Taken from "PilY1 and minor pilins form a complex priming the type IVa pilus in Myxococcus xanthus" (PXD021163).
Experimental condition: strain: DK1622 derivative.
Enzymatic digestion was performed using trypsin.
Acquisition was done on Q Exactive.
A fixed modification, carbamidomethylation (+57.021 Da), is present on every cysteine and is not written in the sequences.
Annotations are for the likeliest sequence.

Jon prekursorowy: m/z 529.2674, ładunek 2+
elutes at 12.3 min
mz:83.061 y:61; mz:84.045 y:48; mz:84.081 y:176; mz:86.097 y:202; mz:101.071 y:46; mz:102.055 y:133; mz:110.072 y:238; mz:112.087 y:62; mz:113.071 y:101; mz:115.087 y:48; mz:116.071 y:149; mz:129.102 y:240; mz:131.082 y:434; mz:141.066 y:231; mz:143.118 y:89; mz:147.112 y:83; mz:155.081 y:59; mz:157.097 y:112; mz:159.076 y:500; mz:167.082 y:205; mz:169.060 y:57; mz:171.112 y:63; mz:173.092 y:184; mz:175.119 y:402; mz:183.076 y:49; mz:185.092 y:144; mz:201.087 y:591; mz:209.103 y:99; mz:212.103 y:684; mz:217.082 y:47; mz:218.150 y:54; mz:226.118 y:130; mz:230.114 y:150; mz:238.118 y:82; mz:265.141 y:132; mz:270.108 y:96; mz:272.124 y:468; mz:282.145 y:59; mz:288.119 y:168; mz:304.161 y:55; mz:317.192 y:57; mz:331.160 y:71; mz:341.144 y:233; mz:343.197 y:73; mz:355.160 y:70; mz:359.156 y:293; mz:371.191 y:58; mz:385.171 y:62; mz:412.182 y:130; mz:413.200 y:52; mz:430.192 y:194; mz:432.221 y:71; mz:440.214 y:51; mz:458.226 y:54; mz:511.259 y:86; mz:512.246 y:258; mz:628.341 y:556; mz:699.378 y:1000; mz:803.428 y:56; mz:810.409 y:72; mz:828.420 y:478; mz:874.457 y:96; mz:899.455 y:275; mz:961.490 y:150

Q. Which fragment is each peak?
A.
| m/z | ion |
|---|---|
| 175.119 | y(1) |
| 304.161 | y(2) |
| 432.221 | y(3) |
| 628.341 | y(5) |
| 699.378 | y(6) |
| 828.420 | y(7) |
| 899.455 | y(8) |
| 159.076 | b(2) |
| 230.114 | b(3) |
| 359.156 | b(4) |
| 430.192 | b(5) |
| 511.259 | y(4)-H2O |
| 512.246 | y(4)-NH3 |
| 810.409 | y(7)-H2O |
| 141.066 | b(2)-H2O |
| 212.103 | b(3)-H2O |
| 341.144 | b(4)-H2O |
| 412.182 | b(5)-H2O |
| 131.082 | a(2) |
| 331.160 | a(4) |
| 143.118 | AV-CO internal |
| 171.112 | AV internal |
| 173.092 | AE-CO internal |
| 183.076 | AE-H2O internal |
| 201.087 | AE internal |
| 226.118 | PQ internal |
| 270.108 | SAE-H2O internal |
| 272.124 | AEA internal |
| 288.119 | SAE internal |
| 355.160 | PQE internal |
| 371.191 | AEAV internal |
| 84.045 | immonium E-H2O |
| 101.071 | immonium Q |
| 102.055 | immonium E |
| 112.087 | immonium R-NH3 |

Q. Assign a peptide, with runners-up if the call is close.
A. ASAEAVPQER
Probability: 99%

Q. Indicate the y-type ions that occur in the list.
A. y1, y2, y3, y5, y6, y7 and y8.